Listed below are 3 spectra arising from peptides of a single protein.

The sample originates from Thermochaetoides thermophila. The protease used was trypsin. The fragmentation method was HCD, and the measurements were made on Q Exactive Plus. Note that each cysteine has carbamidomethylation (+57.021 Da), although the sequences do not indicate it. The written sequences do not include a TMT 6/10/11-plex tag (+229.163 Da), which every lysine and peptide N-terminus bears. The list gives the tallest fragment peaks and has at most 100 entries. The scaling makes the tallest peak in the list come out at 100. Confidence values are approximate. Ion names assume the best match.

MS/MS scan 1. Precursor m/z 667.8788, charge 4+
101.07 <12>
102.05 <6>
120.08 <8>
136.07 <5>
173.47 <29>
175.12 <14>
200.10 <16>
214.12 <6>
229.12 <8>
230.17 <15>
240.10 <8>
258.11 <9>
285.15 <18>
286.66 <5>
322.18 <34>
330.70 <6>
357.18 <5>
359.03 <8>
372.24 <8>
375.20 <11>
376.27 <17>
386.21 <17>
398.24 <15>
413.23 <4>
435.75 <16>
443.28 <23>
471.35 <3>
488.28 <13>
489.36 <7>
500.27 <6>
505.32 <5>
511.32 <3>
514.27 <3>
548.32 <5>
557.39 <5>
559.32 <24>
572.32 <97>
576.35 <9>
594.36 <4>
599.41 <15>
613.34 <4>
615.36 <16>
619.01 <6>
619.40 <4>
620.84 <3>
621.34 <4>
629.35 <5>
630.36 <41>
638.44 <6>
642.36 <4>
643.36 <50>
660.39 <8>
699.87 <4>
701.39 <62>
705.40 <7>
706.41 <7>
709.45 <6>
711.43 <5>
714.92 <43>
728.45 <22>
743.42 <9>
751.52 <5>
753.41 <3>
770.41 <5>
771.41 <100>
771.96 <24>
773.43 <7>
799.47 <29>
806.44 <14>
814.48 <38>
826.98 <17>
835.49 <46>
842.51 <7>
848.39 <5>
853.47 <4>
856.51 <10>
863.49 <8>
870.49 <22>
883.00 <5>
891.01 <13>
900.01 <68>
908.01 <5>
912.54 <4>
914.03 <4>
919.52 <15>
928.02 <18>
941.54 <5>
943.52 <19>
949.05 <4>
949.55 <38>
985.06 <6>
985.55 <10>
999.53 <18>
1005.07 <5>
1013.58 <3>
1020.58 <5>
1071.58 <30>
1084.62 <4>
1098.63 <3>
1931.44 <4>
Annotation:
y1	175.12
y3	375.20
y4	488.28
y5	559.32
y6	630.36
y7	701.39
y8	814.48
y9	943.52
y10	1071.58
y11++	714.92
y13++	835.49
y14++	900.01
y15++	949.55
y16++	1013.58
b2	372.24
b3	443.28
b4	572.32
b5	643.36
b6	771.41
b7	870.49
b8	999.53
b11++	799.47
b12++	863.49
b13++	928.02
y11-NH3++	706.41
y13-NH3++	826.98
y14-H2O++	891.01
b6-H2O	753.41
b7-NH3	853.47
a5	615.36
a6	743.42
int(AQ)	200.10
int(AAA)	214.12
int(VE)	229.12
int(EQ-H2O)	240.10
int(EQ)	258.11
int(QVE)	357.18
int(LK)	471.35
int(QLK)	599.41
int(EQLK)	728.45
imm(Q)	101.07
imm(E)	102.05
tag ion	230.17
Candidates:
* AAAEAQVEQLKQELAAAIAER (0.99)

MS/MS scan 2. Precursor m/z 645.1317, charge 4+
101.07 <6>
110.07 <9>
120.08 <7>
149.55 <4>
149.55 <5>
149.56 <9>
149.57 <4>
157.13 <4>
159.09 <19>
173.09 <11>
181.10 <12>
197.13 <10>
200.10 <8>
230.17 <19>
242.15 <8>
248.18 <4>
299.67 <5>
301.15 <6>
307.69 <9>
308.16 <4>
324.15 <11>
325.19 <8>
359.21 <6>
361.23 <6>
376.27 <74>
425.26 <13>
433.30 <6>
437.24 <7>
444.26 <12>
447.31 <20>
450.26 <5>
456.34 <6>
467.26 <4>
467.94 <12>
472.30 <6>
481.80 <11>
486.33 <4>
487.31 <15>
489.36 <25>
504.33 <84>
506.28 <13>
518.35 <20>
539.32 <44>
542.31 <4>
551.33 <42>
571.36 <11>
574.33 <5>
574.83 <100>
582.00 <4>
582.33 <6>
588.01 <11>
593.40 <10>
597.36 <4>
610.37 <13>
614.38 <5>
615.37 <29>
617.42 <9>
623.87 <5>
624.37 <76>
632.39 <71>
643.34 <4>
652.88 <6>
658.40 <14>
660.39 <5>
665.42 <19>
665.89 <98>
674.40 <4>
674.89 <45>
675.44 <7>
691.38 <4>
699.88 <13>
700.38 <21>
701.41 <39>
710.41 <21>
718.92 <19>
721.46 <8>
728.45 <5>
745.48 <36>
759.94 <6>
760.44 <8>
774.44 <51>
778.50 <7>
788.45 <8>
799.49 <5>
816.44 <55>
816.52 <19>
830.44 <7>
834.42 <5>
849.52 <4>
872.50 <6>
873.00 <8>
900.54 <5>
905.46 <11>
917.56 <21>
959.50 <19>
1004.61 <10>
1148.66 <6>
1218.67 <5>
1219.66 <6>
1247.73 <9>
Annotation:
y1	376.27
y2	504.33
y3	632.39
y4	745.48
y5	816.52
y6	917.56
b2	456.34
b3	593.40
b4	721.46
b4++	361.23
b5	849.52
b5++	425.26
b6++	481.80
b7++	539.32
b8	1148.66
b8++	574.83
b9	1247.73
b9++	624.37
b10++	674.89
b11++	710.41
b12++	774.44
y2-H2O	486.33
y2-NH3	487.31
y3-H2O	614.38
y4-NH3	728.45
y5-NH3	799.49
y6-NH3	900.54
b11-H2O++	701.41
b14-H2O++	872.50
int(TA)	173.09
int(AQ)	200.10
int(QL)	242.15
int(TAQ)	301.15
imm(Q)	101.07
imm(H)	110.07
tag ion	230.17
b14-H2O++ 13C	873.00
Candidates:
* LLHQQLDAVTAQITALQQK (0.99)

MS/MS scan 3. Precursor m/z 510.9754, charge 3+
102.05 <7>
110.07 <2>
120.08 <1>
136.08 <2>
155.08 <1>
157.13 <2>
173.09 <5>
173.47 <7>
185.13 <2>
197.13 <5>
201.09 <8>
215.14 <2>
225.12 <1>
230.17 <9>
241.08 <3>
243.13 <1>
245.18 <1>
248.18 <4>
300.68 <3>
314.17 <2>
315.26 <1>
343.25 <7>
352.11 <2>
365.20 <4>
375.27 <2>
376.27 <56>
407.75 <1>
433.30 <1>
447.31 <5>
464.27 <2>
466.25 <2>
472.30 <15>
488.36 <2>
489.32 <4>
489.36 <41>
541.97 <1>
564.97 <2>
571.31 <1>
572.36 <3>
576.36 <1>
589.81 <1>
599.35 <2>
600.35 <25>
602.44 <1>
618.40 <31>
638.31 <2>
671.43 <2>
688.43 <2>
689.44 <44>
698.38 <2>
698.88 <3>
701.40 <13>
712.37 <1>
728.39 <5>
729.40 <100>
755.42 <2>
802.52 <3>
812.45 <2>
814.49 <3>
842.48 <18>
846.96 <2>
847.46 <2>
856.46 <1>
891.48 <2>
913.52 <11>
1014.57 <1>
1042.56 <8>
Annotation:
y1	376.27
y2	489.36
y2++	245.18
y3	618.40
y4	689.44
y5	802.52
b1	343.25
b2	472.30
b3	600.35
b4	729.40
b5	842.48
b6	913.52
b7	1042.56
y4-H2O	671.43
b4-NH3	712.37
a1	315.26
a3	572.36
a4	701.40
a5	814.49
a7	1014.57
int(IA-CO)	157.13
int(AE-CO)	173.09
int(IA)	185.13
int(AE)	201.09
int(EI-CO)	215.14
int(EI-H2O)	225.12
int(EI)	243.13
int(EIA)	314.17
imm(E)	102.05
tag ion	230.17
Candidates:
* LEQEIAEIK (0.99)

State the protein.
Protein MLP1 homolog (MLP1, G0SA56, Chaetomium thermophilum).